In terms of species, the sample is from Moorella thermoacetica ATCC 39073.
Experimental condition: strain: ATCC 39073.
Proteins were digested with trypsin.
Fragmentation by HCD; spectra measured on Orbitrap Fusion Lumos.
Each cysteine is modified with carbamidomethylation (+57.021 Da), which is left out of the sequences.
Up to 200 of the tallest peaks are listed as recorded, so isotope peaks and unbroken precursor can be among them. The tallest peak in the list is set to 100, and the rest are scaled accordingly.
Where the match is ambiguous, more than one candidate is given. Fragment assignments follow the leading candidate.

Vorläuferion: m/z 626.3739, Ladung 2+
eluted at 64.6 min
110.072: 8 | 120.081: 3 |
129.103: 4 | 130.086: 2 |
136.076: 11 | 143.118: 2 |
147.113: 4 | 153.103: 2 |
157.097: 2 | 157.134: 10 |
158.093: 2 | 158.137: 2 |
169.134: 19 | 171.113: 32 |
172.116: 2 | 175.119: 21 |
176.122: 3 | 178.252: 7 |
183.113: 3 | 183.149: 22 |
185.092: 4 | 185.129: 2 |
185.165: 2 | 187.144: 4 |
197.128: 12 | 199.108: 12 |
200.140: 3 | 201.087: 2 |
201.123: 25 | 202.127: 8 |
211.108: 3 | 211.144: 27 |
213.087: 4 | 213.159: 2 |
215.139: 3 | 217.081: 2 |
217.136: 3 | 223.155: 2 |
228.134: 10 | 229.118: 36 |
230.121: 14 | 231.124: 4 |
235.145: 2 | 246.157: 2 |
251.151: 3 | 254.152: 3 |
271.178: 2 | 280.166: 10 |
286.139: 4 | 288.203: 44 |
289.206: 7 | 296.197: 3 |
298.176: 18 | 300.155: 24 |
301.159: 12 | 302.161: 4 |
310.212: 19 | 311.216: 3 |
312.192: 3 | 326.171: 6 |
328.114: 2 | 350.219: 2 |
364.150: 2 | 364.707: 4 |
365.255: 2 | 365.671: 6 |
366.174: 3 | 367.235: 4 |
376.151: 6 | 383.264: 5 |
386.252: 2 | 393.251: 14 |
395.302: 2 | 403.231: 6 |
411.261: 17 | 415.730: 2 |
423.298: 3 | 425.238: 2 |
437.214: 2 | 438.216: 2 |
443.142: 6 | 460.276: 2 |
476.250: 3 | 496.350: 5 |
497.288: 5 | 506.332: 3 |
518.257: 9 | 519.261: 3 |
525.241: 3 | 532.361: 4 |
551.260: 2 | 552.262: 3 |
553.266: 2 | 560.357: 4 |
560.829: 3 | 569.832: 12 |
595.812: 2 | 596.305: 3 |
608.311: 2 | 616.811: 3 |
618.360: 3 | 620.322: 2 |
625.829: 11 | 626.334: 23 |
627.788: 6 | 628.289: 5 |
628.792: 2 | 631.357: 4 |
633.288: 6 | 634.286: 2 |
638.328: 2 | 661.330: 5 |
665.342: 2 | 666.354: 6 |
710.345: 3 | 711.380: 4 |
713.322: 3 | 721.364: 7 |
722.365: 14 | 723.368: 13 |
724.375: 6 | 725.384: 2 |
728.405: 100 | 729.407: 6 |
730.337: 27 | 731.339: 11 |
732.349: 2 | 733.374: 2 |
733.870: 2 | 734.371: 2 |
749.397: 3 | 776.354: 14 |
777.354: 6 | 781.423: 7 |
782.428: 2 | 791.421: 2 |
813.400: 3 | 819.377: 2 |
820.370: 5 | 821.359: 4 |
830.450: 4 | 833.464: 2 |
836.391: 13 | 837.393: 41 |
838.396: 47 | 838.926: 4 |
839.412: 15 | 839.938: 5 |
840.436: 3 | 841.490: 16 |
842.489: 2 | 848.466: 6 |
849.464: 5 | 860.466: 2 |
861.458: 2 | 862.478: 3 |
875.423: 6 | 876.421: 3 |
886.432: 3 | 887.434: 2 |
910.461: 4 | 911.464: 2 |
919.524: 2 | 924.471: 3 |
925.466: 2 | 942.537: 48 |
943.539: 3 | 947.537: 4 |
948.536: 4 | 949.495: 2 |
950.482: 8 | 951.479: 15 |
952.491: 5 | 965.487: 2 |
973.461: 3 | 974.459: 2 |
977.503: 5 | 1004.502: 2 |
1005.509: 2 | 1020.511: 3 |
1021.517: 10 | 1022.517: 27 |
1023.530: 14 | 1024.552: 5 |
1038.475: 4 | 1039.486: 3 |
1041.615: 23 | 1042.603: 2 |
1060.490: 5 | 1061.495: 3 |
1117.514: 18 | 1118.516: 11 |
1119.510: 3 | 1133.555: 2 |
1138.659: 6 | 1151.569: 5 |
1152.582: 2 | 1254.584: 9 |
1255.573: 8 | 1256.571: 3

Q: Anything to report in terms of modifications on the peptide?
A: No modifications to list.

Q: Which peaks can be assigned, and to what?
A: 175.12 [y1 +R], 246.16 [y2 +A], 631.36 [y6], 728.41 [y7 +P], 364.71 [y7 2+], 841.49 [y8 +L], 942.54 [y9 +T], 1041.62 [y10 +V], 1138.66 [y11 +P], 569.83 [y11 2+], 211.14 [b2 +IP], 310.21 [b3 +V], 411.26 [b4 +T], 158.09 [y1-NH3], 711.38 [y7-NH3], 560.83 [y11-H2O 2+], 393.25 [b4-H2O], 506.33 [b5-H2O], 183.15 [a2], 383.26 [a4], 280.17 [internal-PVT-H2O], 298.18 [internal-PVT], 312.19 [internal-TLP], 176.12 [y1 iso1], 311.22 [b3 iso1], 729.41 [y7 iso1], 842.49 [y8 iso1], 943.54 [y9 iso1]

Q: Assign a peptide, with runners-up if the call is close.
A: {"IPVTLPGNLTAR": 0.99}
Probably mixed in: LNLEYTASLAR/2 at m/z 625.84, with 228.13 [b2], 618.36 [y6], 734.37 [b6], 781.42 [y7], 910.46 [y8]